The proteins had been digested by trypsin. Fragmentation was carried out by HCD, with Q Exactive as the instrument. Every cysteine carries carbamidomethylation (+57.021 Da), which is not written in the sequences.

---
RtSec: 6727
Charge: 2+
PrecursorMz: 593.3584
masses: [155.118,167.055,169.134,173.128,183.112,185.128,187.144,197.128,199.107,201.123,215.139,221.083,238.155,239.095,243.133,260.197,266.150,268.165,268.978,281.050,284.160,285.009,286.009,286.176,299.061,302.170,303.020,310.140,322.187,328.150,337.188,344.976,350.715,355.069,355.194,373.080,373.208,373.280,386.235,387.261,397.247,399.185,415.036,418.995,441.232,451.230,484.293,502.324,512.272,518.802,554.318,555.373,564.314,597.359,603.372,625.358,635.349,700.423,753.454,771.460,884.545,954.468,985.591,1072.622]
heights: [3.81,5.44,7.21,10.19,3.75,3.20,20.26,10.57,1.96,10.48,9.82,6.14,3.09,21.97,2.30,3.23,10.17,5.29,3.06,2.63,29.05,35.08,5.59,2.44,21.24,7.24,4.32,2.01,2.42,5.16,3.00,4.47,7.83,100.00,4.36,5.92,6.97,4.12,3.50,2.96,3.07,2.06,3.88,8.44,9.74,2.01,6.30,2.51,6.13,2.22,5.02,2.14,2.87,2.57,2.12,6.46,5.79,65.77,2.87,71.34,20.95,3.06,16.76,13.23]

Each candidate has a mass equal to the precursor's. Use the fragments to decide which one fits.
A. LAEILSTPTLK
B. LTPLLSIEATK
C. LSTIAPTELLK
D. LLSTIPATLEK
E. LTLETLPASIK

C
How many b and y ions does each candidate match? 3 for A, 2 for B, 13 for C, 3 for D and 3 for E.

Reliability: 99%
Assignments:
173.128 → a2
183.112 → b2-H2O
185.128 → int. IA
187.144 → int. TI-CO
197.128 → int. TI-H2O
199.107 → int. PT
201.123 → b2
215.139 → int. TI
243.133 → int. EL
260.197 → y2
268.165 → int. TIA-H2O
284.160 → b3-H2O
286.176 → int. TIA
302.170 → b3
310.140 → int. PTE-H2O
328.150 → int. PTE
350.715 → y6++
373.208 → int. STIA
373.280 → y3
386.235 → y7++
397.247 → b4-H2O
399.185 → int. APTE
441.232 → int. PTEL
484.293 → y9-H2O++
502.324 → y4
554.318 → int. PTELL
603.372 → y5
700.423 → y6
753.454 → y7-H2O
771.460 → y7
884.545 → y8
985.591 → y9
1072.622 → y10